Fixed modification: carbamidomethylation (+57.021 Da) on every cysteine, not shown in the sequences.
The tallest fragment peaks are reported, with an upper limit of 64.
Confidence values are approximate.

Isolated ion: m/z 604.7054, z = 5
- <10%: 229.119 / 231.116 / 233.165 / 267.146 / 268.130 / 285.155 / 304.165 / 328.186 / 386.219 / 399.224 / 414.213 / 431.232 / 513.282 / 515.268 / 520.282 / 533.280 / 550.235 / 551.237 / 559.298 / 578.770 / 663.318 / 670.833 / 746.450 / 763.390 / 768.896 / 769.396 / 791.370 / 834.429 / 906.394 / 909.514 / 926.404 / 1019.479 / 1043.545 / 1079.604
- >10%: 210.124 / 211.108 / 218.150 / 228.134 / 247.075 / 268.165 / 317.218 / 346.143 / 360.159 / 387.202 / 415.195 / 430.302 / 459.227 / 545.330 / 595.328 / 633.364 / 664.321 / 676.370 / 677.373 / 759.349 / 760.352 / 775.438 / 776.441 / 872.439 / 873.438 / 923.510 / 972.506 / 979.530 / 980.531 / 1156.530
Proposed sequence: MVEGLM[+15.9949]HDLNITIPVAIHLDHGSSFEK
Estimated confidence: strong
Mods: oxidation on M6 | Chemical formula: C133H211N35O41S2 | Monoisotopic mass: 3018.4943 Da | Explained intensity: 6% | Bond coverage: 7 of 26 | Protein's organism: Staphylococcus aureus | Precursor neutral mass: 3018.491 Da
Fragment matches: 360.159 [b3]; 769.396 [y14²⁺ isotope]; 768.896 [y14²⁺]; 231.116 [b2]; 670.833 [y12²⁺]; 906.394 [y8]; 791.370 [y7]; 1019.479 [y9]

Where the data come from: The sample was sourced from Staphylococcus aureus. Sample conditions: strain: SA191REV (sequence type 239); material: cells; medium: LB. The protein sample was treated with trypsin for digestion. The spectra were recorded on Q Exactive HF.